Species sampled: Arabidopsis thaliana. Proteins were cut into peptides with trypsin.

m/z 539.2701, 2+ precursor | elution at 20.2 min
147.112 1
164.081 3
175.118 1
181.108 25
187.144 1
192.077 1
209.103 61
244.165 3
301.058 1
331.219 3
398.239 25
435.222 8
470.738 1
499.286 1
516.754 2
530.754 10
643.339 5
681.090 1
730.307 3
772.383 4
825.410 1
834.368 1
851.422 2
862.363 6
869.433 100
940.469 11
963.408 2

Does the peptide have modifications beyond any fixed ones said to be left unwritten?
No, nothing to report.

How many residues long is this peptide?
Number of residues: 11.

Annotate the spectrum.
* 147.112 = y1 +K
* 244.165 = y2 +P
* 398.239 = y4 +PG
* 499.286 = y5 +T
* 643.339 = y7 +GS
* 772.383 = y8 +E
* 869.433 = y9 +P
* 435.222 = y9(2+)
* 940.469 = y10 +A
* 470.738 = y10(2+)
* 209.103 = b2 +HA
* 834.368 = b9
* 851.422 = y9-H2O
* 181.108 = a2
* 530.754 = p-NH3(2+)

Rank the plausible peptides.
HAPEGSTPGPK
Confidence in the match: 99%

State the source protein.
Probable pre-mRNA-splicing factor ATP-dependent RNA helicase DEAH9 (At4g18465, F4JRJ6), residues 221 to 231.

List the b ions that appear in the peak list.
b2 and b9.

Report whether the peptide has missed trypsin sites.
No missed sites.

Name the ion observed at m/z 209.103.
It is b2 at m/z 209.103: the first 2 residues (HA), charge 1+.